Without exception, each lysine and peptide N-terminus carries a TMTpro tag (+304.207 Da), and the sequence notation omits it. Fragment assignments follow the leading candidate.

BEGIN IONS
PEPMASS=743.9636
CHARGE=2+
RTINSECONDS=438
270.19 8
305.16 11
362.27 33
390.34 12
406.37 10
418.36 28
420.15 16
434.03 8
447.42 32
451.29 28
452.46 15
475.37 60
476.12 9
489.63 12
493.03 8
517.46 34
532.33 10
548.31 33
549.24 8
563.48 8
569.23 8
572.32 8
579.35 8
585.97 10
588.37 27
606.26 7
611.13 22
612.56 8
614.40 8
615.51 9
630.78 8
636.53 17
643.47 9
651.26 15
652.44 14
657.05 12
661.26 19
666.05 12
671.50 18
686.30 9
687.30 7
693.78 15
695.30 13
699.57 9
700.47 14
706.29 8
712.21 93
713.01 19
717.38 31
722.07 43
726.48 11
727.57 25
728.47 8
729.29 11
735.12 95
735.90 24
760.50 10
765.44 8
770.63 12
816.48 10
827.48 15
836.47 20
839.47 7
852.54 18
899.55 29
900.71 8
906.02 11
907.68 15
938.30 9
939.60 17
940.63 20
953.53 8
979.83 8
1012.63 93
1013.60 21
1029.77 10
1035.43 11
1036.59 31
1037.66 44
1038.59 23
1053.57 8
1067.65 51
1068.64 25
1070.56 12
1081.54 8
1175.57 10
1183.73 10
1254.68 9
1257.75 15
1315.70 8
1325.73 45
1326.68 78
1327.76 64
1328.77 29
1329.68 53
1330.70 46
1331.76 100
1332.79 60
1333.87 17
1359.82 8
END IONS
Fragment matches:
b1+ 362.27
a2+ 447.42
y1+ 451.29
b2+ 475.37
y7++ 563.48
b3+ 572.32
y2+ 588.37
a4+ 643.47
b4+ 671.50
y3+ 717.38
precursor-H2O++ 735.12
b5+ 770.63
y4+ 816.48
b6+ 899.55
b6+ M+1 900.71
y6+ 1012.63
y6+ M+1 1013.60
b7+ 1036.59
ID: GIPVVEHK, almost certain
Cleavages seen: 7 of 7; Measured neutral mass: 1485.913 Da; Order not fixed by the main ion series: none

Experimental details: Taxon: Homo sapiens. The sample: strain: HEK293T; material: cultured cells; extract: AHA-labelled newly synthesized proteins, streptavidin enrichment. The peptides result from digestion with trypsin. Fragmentation: CID; instrument: Orbitrap Fusion Lumos. Low-resolution MS/MS; allow 0.5 m/z on fragment masses.